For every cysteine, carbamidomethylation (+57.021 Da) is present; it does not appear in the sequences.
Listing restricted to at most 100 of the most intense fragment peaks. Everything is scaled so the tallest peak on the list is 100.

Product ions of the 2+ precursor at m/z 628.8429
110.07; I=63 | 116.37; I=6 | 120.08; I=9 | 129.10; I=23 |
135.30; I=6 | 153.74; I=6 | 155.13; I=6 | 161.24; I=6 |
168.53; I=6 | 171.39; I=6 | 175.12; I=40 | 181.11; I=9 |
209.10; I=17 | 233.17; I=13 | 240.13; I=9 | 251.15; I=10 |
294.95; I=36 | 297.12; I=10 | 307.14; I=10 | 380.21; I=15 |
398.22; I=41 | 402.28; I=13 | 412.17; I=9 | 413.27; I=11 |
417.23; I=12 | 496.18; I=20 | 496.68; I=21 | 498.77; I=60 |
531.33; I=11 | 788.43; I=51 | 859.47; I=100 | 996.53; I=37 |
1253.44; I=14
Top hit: FLHAQEEVKR 99%
Modifications: none | Formula: C56H89N17O16 | Calculated monoisotopic mass: 1255.6673 Da | Cleavages seen: 6 of 9 | Protein's organism: Homo sapiens
Peaks accounted for: {"110.07": "H immonium", "120.08": "F immonium", "175.12": "y1", "181.11": "int(HA-CO)", "209.10": "int(HA)", "233.17": "a2", "251.15": "int(LH)", "380.21": "b3-H2O", "398.22": "b3", "402.28": "y3", "498.77": "y8++", "531.33": "y4", "788.43": "y6", "859.47": "y7", "996.53": "y8"}

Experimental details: Biological source: Homo sapiens. Ions fragmented via HCD.